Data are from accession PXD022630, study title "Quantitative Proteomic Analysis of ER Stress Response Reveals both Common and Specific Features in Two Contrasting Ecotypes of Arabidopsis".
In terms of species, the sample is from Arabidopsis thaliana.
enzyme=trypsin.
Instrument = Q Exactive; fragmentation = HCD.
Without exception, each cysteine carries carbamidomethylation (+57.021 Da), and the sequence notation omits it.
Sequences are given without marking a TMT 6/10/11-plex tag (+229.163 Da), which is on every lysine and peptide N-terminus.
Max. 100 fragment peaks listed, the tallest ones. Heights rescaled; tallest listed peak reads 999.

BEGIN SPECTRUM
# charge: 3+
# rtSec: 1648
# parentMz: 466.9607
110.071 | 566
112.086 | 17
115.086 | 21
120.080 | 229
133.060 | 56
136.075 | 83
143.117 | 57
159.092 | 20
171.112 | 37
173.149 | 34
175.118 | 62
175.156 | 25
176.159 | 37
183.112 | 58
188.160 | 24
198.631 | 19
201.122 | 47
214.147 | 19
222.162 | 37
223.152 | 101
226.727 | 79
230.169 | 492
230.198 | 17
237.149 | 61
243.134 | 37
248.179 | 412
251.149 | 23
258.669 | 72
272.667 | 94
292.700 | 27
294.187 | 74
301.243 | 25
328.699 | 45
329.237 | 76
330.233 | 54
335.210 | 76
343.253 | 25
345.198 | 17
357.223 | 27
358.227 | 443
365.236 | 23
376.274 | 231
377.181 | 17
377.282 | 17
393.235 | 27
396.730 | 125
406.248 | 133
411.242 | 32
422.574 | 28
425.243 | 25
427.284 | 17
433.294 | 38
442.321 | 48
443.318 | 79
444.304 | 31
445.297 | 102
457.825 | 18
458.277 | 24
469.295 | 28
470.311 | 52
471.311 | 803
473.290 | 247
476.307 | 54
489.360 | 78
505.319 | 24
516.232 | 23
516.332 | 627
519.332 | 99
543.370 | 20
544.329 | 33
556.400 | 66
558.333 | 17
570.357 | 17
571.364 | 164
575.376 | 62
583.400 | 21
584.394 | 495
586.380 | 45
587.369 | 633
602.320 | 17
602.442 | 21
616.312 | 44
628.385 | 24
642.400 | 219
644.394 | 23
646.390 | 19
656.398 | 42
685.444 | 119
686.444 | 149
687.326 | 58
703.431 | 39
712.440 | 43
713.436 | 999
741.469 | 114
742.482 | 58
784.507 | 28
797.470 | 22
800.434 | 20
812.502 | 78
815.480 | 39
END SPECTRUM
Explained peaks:
- y1 +K, 376.274
- y2 +S[-18.0106], 445.297
- y2^2, 223.152
- y3 +A, 516.332
- y3^2, 258.669
- y4 +A, 587.369
- y4^2, 294.187
- y6 +EV, 815.480
- b1 +Q, 358.227
- b2 +L, 471.311
- b3 +L, 584.394
- b4 +E, 713.436
- b5 +V, 812.502
- y2-18, 427.284
- y2-18^2, 214.147
- y5-17^2, 335.210
- y6-18, 797.470
- a1, 330.233
- a2, 443.318
- a3, 556.400
- a4, 685.444
- a5, 784.507
- int. VA-28, 143.117
- int. VA, 171.112
- int. LE, 243.134
- cleaved tag, 230.169
- y1 isotope, 377.282
Likeliest peptide: QLLEVAAS[-18.0106]K
Estimated confidence: 0.90
Alternative assignments: nothing close
Modified residues: dehydration on S8 | Elemental formula: C58[13C]8H113N13[15N]2O17 | Precursor error: -3.2 ppm | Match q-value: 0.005 | Source protein: Acyl-CoA-binding domain-containing protein 6 (ACBP6, P57752) | Protein positions: 81-89 | Organism: Arabidopsis thaliana | Observed mass: 1397.860 Da | Order taken from the database: none